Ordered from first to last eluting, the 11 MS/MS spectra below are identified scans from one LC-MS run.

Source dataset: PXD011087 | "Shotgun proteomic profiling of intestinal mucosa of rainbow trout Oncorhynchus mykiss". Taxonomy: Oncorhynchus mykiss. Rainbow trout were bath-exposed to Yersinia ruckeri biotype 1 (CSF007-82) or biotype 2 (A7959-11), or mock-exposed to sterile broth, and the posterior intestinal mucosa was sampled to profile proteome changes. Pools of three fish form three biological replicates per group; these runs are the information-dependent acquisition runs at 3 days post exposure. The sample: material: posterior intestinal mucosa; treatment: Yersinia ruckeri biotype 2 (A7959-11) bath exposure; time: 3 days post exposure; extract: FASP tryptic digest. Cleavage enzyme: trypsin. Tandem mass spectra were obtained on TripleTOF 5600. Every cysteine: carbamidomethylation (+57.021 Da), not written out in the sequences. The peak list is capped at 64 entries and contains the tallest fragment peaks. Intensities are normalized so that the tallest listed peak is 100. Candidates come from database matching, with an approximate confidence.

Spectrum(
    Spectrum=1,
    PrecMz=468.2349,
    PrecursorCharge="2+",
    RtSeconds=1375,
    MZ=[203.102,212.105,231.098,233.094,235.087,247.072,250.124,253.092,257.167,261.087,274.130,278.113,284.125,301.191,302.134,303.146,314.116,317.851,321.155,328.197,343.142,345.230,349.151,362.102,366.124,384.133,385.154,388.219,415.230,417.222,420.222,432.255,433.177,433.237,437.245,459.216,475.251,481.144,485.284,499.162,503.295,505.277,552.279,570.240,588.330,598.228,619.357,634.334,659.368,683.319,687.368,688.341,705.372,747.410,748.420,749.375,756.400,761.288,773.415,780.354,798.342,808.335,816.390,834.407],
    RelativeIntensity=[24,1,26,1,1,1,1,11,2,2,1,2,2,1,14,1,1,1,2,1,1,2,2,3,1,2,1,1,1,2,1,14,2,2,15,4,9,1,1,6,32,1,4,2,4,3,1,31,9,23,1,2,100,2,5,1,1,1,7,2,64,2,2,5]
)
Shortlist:
  TEAMASAVR [very strong, 99%]
Bonds covered: 6 of 8 | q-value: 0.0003 | Neutral mass: 934.455 Da
Peak annotations:
mz,ion
705.37,y7
503.30,y5
634.33,y6
231.10,b2
203.10,a2
302.13,b3
432.26,y4
834.41,y8
345.23,y3
433.18,b4
284.13,b3-H2O
816.39,y8-H2O
688.34,y7-NH3
687.37,y7-H2O
328.20,y3-NH3
415.23,y4-NH3
485.28,y5-H2O

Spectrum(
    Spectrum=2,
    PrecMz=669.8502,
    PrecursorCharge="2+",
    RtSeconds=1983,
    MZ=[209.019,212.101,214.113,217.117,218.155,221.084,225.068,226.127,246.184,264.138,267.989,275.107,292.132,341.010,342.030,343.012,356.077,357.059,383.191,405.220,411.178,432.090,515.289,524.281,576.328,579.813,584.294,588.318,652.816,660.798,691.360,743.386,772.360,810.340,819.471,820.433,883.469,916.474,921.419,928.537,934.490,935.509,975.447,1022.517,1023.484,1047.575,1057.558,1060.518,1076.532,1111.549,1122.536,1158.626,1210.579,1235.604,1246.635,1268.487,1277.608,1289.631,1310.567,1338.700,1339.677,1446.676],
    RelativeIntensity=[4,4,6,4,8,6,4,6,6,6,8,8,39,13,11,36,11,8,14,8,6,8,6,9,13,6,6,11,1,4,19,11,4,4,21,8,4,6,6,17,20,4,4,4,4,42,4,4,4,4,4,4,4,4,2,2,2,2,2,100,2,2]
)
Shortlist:
  YQLDKDASLSAK [very strong, 99%]
Bonds covered: 7 of 11 | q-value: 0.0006 | Neutral mass: 1337.686 Da
Peak annotations:
mz,ion
1338.70,precursor
1047.58,y10
292.13,b2
819.47,y8
934.49,y9
691.36,y7
576.33,y6
588.32,y11 2+
524.28,y10 2+
275.11,b2-NH3
405.22,b3
264.14,a2
515.29,y10-H2O 2+
579.81,y11-NH3 2+
916.47,y9-H2O
921.42,b8

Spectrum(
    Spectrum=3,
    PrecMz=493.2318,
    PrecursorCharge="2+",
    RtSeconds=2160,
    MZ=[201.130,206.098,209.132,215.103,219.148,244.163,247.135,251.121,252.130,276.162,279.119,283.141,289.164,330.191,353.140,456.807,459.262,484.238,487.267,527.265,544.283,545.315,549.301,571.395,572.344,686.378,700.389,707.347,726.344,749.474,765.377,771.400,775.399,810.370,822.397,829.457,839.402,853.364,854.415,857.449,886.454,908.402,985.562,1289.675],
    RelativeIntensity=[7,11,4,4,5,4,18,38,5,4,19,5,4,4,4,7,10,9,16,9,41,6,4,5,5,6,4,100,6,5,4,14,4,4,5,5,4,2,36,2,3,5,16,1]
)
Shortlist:
  MFYGPNTR [very strong, 99%]
Bonds covered: 5 of 7 | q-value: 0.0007 | Neutral mass: 984.449 Da
Peak annotations:
mz,ion
707.35,y6
544.28,y5
251.12,a2
854.42,y7
279.12,b2
487.27,y4
527.27,y5-NH3
276.16,y2

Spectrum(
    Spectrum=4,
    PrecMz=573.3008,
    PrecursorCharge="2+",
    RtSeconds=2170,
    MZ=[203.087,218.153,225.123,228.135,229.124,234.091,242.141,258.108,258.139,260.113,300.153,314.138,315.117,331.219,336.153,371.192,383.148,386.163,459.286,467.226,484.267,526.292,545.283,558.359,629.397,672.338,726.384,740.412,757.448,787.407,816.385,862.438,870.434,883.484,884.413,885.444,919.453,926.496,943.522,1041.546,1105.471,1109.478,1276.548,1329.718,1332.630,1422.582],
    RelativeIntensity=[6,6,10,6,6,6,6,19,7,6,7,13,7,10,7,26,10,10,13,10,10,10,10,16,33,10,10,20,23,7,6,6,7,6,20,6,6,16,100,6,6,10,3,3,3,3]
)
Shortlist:
  AMGEQAVQLAK [very strong, 99%]
Bonds covered: 6 of 10 | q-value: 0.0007 | Neutral mass: 1144.587 Da
Peak annotations:
mz,ion
943.52,y9
629.40,y6
757.45,y7
558.36,y5
926.50,y9-NH3
459.29,y4
203.09,b2
218.15,y2

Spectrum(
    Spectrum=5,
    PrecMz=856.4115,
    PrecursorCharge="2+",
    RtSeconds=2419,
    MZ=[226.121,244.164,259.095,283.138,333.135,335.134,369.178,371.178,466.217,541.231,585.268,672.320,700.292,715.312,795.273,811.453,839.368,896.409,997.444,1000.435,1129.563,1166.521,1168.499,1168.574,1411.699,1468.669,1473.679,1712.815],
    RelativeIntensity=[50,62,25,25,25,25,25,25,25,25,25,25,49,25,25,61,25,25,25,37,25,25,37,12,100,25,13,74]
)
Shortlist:
  GDKPADMGEVEEPLPK [strong, 90%]
Bonds covered: 5 of 15 | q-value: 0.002 | Source protein: Membrane-associated progesterone receptor component 1 (PGMRC1, Q8AY40) | Neutral mass: 1710.808 Da
Peak annotations:
mz,ion
1411.70,y13
244.16,y2
811.45,y7
1000.44,b10
283.14,b3-H2O
715.31,b7
1468.67,b14

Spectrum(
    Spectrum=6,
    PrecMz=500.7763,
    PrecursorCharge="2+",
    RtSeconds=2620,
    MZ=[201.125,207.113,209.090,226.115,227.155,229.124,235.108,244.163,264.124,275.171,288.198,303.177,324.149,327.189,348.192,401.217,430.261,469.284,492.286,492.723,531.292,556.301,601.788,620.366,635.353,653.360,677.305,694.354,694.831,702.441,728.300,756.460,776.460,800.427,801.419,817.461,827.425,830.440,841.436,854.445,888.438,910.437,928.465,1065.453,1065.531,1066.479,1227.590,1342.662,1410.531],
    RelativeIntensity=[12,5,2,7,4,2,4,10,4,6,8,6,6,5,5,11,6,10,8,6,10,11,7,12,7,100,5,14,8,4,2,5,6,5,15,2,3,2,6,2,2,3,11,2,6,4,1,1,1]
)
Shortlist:
  SLFPSPQPK [very strong, 99%]
Bonds covered: 6 of 8 | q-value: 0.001 | Neutral mass: 999.538 Da
Peak annotations:
mz,ion
653.36,y6
201.13,b2
556.30,y5
469.28,y4
244.16,y2
635.35,y6-H2O
348.19,b3
800.43,y7
327.19,y6 2+
854.45,b8

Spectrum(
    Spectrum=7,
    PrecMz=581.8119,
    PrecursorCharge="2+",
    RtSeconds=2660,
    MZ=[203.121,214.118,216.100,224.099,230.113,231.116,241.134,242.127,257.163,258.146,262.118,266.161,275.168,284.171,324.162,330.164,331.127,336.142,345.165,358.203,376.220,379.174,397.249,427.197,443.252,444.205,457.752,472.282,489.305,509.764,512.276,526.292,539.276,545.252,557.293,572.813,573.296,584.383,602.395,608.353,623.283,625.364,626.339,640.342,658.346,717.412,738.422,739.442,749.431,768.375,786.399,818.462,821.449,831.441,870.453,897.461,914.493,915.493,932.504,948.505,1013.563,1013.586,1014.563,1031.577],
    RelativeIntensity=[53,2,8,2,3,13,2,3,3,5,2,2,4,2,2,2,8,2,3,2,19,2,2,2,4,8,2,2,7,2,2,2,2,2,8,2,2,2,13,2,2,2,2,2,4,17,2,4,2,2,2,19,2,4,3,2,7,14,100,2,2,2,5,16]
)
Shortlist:
  MVNTDLLTQK [very strong, 99%]
Bonds covered: 8 of 9 | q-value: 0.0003 | Neutral mass: 1161.609 Da
Peak annotations:
mz,ion
932.50,y8
203.12,a2
818.46,y7
376.22,y3
717.41,y6
1031.58,y9
915.49,y8-NH3
231.12,b2
602.40,y5
216.10,int NT
331.13,int NTD
489.31,y4
914.49,y8-H2O
258.15,y2-NH3
1014.56,y9-NH3
275.17,y2
443.25,int TDLL
345.17,b3
257.16,y2-H2O
230.11,int TQ
870.45,b8-H2O
330.16,int TDL
572.81,precursor-H2O 2+
457.75,y8-H2O 2+
472.28,y4-NH3
573.30,precursor-NH3 2+
584.38,y5-H2O
214.12,int VN
358.20,y3-H2O
1013.56,y9-H2O

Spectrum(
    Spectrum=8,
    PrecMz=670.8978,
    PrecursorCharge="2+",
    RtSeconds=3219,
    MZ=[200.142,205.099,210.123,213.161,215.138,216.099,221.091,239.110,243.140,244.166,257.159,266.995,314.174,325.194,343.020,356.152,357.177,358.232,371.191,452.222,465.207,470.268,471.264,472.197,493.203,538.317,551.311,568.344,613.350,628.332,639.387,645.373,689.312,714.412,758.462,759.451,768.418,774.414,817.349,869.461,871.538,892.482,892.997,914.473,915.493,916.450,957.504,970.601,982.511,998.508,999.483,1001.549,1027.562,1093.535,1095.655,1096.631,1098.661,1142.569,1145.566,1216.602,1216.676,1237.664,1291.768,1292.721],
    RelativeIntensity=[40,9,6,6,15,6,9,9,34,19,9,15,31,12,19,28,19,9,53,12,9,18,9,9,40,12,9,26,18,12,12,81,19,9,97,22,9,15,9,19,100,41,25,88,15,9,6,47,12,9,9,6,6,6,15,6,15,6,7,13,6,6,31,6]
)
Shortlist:
  LEQVILGNTVVR [strong, 90%]
Bonds covered: 5 of 11 | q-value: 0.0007 | Source protein: Uridine phosphorylase (upp1, A0A8C7RVA9) | Neutral mass: 1339.781 Da
Peak annotations:
mz,ion
871.54,y8
758.46,y7
645.37,y6
371.19,b3
970.60,y9
357.18,int EQV
470.27,b4
215.14,a2
1098.66,y10
628.33,y6-NH3
257.16,y2-NH3

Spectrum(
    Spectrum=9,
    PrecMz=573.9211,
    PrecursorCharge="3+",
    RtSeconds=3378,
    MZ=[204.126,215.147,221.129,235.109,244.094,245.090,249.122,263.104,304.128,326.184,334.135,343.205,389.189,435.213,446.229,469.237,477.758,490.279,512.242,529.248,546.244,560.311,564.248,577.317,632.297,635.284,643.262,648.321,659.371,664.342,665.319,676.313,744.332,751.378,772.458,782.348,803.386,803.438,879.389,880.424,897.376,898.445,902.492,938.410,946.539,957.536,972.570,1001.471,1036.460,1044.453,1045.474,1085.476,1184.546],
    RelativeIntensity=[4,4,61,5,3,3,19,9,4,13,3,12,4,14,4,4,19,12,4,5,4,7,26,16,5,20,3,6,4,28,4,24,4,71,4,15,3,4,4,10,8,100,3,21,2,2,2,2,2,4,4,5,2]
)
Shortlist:
  RMTGTEFDFAEMER [strong, 90%]
Bonds covered: 6 of 13 | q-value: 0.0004 | Neutral mass: 1718.741 Da
Peak annotations:
mz,ion
564.25,y4
676.31,b6
938.41,b8
635.28,y5
782.35,y6
897.38,y7
529.25,b5-H2O
1085.48,b9
546.24,y4-H2O
1044.45,y8
389.19,b3

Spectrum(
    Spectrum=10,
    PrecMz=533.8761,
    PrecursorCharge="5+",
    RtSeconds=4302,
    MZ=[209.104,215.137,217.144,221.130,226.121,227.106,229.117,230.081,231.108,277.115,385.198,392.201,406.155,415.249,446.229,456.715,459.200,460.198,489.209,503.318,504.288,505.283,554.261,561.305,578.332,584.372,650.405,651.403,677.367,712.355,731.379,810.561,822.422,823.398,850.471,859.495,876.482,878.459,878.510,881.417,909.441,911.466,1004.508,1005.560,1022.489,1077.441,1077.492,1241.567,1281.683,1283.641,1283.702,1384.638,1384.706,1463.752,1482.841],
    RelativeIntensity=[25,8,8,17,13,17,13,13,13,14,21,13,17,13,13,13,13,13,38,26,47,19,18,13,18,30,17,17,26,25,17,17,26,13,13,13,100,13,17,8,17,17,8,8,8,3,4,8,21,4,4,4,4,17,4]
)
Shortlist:
  FKDIFEEIYQANYKPEFDKLK [strong, 90%]
Bonds covered: 6 of 20 | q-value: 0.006 | Neutral mass: 2664.344 Da
Peak annotations:
mz,ion
876.48,y7
504.29,b4
503.32,y4
822.42,y13 2+
1281.68,y10
909.44,b7
1463.75,y12-NH3
1004.51,b8-H2O

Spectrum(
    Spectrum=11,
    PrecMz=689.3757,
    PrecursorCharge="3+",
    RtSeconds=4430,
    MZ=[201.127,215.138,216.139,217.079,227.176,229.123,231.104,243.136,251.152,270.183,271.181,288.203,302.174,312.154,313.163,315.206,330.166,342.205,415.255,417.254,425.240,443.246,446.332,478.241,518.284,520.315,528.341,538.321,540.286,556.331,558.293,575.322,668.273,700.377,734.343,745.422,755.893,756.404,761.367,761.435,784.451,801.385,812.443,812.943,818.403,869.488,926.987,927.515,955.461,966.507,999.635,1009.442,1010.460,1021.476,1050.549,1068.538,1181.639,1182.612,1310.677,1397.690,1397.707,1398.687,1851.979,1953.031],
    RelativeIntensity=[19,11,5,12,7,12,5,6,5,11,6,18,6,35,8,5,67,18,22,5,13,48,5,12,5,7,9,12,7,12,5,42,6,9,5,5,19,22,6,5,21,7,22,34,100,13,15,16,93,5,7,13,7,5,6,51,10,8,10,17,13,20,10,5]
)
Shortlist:
  LTDIIISEILHGADGTEIR [very strong, 99%]
Bonds covered: 16 of 18 | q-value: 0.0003 | Source protein: N-acetyltaurine hydrolase (A0A8C7S071) | Neutral mass: 2065.105 Da
Peak annotations:
mz,ion
818.40,y8
955.46,y9
330.17,b3
1068.54,y10
443.25,b4
575.32,y5
312.15,b3-H2O
812.94,y15 2+ iso1
812.44,y15 2+
415.26,a4
755.89,y14 2+
288.20,y2
342.21,int DII
425.24,b4-H2O
1397.71,y13
478.24,y9 2+
556.33,b5
538.32,b5-H2O
215.14,b2
1851.98,y17
1310.68,y12
1181.64,y11
528.34,a5
227.18,int II
801.39,y8-NH3
1050.55,y10-H2O
271.18,y2-NH3
761.37,y7
243.14,int EI
302.17,a3
1953.03,y18
417.25,y3
251.15,int LH
518.28,y4
558.29,y5-NH3